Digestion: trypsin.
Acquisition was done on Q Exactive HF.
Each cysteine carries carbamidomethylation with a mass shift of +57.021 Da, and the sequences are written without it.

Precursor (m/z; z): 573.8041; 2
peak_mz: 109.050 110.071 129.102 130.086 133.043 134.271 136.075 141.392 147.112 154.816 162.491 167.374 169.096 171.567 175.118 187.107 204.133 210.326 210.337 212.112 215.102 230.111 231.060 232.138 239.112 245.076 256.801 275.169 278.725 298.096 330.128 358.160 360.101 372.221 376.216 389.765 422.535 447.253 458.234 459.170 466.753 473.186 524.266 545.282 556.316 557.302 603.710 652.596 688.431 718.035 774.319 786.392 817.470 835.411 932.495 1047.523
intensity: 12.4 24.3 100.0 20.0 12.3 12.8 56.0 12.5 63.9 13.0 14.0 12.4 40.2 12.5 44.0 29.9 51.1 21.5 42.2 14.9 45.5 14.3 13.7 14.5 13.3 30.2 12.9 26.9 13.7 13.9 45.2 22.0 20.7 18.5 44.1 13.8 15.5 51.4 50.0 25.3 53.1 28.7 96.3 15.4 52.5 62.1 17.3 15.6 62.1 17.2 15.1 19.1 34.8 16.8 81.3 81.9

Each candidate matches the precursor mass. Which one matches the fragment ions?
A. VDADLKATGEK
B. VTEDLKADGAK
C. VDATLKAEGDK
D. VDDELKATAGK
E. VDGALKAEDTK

D (VDDELKATAGK).

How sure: 0.99
Annotation: y1-H2O 129.10, y1-NH3 130.09, y1 147.11, a2 187.11, y2 204.13, b2 215.10, int. TAG 230.11, int. DD 231.06, int. DE 245.08, y3 275.17, b3 330.13, int. DEL 358.16, int. DDE 360.10, int. KATA 372.22, y4 376.22, y5 447.25, b4 459.17, y9^2+ 466.75, int. DDEL 473.19, y10^2+ 524.27, y7 688.43, y8 817.47, y9 932.50, y10 1047.52